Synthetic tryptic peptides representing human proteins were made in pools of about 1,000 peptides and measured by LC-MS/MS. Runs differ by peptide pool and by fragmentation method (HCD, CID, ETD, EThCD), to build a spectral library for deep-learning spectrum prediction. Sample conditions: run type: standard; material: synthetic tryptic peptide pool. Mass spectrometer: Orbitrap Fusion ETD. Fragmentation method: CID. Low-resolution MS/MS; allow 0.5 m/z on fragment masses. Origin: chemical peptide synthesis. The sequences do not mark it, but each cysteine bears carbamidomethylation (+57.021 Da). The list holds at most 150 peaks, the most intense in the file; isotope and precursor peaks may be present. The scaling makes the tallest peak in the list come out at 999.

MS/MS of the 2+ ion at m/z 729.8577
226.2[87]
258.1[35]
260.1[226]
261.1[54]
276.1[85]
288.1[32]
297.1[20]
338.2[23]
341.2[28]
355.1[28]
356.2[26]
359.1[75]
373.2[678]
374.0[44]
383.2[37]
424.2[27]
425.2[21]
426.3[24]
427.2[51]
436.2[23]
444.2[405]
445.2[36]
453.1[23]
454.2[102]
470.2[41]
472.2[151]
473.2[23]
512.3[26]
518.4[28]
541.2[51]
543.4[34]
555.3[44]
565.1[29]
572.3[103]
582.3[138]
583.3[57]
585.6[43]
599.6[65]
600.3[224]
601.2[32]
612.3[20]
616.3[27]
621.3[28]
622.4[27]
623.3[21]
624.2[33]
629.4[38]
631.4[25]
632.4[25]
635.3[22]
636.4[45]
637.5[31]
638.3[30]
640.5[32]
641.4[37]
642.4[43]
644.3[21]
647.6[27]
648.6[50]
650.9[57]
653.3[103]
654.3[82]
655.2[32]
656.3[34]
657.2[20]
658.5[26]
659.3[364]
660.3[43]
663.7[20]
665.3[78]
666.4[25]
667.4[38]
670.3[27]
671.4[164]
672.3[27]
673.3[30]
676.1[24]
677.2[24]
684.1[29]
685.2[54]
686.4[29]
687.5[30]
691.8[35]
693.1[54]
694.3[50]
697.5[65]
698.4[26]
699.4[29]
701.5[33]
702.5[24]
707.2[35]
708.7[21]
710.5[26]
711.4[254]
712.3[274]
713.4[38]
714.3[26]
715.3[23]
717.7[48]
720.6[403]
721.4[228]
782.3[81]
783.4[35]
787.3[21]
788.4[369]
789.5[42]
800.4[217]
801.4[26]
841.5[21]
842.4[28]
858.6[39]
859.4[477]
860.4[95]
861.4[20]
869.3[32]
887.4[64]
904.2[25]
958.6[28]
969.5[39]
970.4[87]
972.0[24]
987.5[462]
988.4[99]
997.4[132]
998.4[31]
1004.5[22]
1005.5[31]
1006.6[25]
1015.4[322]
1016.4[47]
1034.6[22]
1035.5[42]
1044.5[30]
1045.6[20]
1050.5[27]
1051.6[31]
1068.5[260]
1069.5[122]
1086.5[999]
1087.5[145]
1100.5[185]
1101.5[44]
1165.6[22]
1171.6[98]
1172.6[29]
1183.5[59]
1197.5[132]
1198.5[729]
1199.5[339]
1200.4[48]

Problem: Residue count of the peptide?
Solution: 14 residues long.

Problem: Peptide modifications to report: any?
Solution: Negative.

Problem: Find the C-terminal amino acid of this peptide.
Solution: Glutamate (E)

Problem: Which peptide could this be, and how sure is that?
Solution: TGEALQAESQAPKE, confident

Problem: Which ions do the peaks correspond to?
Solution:
- a3, 260.1
- y2, 276.1
- b3, 288.1
- b4-H2O, 341.2
- b4, 359.1
- y3, 373.2
- y3 M+1, 374.0
- y4-H2O, 426.3
- y4-NH3, 427.2
- y4, 444.2
- y4 M+1, 445.2
- b5-H2O, 454.2
- b5, 472.2
- b5 M+1, 473.2
- y5, 572.3
- b6-H2O, 582.3
- b6, 600.3
- b6 M+1, 601.2
- y6-H2O, 641.4
- b7-H2O, 653.3
- y6, 659.3
- y6 M+1, 660.3
- b7, 671.4
- b7 M+1, 672.3
- p-H2O^2+, 720.6
- b8-H2O, 782.3
- y7, 788.4
- y7 M+1, 789.5
- b8, 800.4
- b8 M+1, 801.4
- y8-H2O, 841.5
- y8-NH3, 842.4
- y8, 859.4
- y8 M+1, 860.4
- b9, 887.4
- y9-NH3, 970.4
- y9, 987.5
- y9 M+1, 988.4
- b10-H2O, 997.4
- b10, 1015.4
- b10 M+1, 1016.4
- b11-H2O, 1068.5
- b11, 1086.5
- b11 M+1, 1087.5
- y10, 1100.5
- y10 M+1, 1101.5
- b12-H2O, 1165.6
- y11, 1171.6
- y11 M+1, 1172.6
- b12, 1183.5

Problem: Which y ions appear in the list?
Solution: y2, y3, y4, y5, y6, y7, y8, y9, y10 and y11.